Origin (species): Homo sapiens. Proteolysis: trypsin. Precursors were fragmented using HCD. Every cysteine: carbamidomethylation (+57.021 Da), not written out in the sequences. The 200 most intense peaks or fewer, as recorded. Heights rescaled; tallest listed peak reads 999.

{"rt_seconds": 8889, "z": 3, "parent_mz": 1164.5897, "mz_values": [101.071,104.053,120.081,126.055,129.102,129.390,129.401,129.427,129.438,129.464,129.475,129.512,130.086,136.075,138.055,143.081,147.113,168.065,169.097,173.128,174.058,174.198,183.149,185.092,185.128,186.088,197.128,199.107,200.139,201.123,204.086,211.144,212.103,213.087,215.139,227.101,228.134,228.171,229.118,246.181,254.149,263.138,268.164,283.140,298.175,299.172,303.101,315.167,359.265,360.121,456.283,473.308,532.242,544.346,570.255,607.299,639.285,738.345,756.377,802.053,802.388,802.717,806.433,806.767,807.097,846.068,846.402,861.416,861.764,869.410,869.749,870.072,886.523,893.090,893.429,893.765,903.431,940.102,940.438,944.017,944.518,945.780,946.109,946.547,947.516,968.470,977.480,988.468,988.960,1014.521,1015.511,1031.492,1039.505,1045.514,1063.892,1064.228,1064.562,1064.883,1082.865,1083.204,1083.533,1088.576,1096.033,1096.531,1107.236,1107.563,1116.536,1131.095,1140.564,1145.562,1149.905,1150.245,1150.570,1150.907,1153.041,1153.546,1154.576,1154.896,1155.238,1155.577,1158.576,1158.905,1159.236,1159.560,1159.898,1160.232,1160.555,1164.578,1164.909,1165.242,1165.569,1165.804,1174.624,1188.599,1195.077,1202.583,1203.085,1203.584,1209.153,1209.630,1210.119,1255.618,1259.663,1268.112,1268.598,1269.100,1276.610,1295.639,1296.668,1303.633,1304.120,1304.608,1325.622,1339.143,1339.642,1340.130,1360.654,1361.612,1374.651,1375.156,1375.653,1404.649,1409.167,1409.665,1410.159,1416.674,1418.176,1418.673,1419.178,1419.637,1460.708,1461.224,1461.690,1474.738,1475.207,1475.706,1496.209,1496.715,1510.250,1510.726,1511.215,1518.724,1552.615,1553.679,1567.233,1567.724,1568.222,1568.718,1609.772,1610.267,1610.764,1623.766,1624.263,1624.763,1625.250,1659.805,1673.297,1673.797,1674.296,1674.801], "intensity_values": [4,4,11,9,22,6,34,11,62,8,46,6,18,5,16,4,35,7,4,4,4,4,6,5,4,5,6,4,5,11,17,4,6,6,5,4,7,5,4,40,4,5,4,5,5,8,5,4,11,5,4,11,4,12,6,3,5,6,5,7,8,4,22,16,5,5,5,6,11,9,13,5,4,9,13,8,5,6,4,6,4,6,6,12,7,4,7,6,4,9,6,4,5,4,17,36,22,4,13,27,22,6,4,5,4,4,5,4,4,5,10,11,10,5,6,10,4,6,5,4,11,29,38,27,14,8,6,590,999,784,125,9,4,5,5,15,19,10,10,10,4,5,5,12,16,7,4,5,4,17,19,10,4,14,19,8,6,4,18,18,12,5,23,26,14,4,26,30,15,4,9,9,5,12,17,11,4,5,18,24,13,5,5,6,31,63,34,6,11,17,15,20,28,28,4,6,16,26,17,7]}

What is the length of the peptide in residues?
It has 33 residues.

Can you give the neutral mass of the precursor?
Take the m/z, subtract 1.00728, multiply what remains by 3, and you get 3490.747 Da.

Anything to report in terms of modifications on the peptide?
Yes, specifically acetylation on the N-terminus.

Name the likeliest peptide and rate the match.
(ac)-MEGPLSVFGDRSTGETIRSQNVMAAASIANIVK, probability 99%

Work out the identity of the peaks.
147.113 y1, 246.181 y2, 359.265 y3, 473.308 y4, 544.346 y5, 886.523 y9, 944.017 y18++, 1131.095 y22++, 1209.153 y23++, 1063.892 y31+++, 174.058 b1, 303.101 b2, 360.121 b3, 570.255 b5, 903.431 b8, 1419.637 b13, 988.468 b18++, 1096.033 b20++, 1153.041 b21++, 1202.583 b22++, 1268.112 b23++, 1303.633 b24++, 1339.143 b25++, 1374.651 b26++, 1418.176 b27++, 1474.738 b28++, 1510.250 b29++, 1567.233 b30++, 1623.766 b31++, 129.102 y1-H2O, 130.086 y1-NH3, 228.171 y2-H2O, 456.283 y4-NH3, 639.285 b6-H2O, 738.345 b7-H2O, 1409.167 b27-H2O++, 1158.576 p-H2O+++, 1158.905 p-NH3+++, 268.164 int GPL, 298.175 int PLS, 299.172 int IAN, 101.071 imm. Q, 104.053 imm. M, 120.081 imm. F, 944.518 y18++ M+1, 1064.228 y31+++ M+1, 1064.562 y31+++ M+2, 1096.531 b20++ M+1, 1153.546 b21++ M+1, 1159.236 p-NH3+++ M+1, 1203.085 b22++ M+1, 1203.584 b22++ M+2, 1339.642 b25++ M+1, 1375.156 b26++ M+1, 1375.653 b26++ M+2, 1409.665 b27-H2O++ M+1, 1410.159 b27-H2O++ M+2, 1418.673 b27++ M+1, 1419.178 b27++ M+2, 1567.724 b30++ M+1, 1568.222 b30++ M+2, 1568.718 b30++ M+3, 1624.263 b31++ M+1, 1624.763 b31++ M+2